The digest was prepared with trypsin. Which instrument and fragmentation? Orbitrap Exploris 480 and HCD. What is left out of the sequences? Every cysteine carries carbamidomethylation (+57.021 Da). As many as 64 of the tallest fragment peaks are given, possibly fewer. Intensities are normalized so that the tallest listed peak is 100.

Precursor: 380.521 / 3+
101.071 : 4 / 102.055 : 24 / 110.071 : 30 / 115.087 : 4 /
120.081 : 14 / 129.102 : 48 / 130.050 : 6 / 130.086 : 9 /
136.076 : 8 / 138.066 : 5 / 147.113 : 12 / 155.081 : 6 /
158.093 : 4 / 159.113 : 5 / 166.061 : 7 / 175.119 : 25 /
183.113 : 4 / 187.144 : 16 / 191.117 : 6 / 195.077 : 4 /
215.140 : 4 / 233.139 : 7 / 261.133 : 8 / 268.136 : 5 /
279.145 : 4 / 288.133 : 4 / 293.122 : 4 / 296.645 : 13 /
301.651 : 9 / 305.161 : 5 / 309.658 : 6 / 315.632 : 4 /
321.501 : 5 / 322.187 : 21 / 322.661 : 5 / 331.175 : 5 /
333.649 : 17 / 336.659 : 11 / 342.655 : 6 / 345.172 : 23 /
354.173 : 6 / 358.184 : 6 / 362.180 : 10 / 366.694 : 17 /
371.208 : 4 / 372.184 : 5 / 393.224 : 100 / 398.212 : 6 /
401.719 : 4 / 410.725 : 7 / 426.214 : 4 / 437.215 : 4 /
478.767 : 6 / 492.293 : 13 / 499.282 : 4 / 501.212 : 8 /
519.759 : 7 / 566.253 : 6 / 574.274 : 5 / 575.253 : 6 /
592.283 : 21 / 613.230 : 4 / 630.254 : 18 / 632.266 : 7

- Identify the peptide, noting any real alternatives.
    EM(+15.99)KNEVAFR (99%)

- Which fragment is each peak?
  y_3 at 393.22; y_1 at 175.12; a_1 at 102.06; y_2 at 322.19; b_5-18 at 630.25; imm(F) at 120.08; y_4 at 492.29; b_4-18 at 501.21; y_2-17 at 305.16; y_1-17 at 158.09; b_5-18^2+ at 315.63

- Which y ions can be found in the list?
  y1, y2, y3 and y4.

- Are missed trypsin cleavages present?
  Missed sites: 1, after K3.

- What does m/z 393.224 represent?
  The peak at m/z 393.224 is the ion y_3, which here means the last 3 residues (AFR), charge 1+.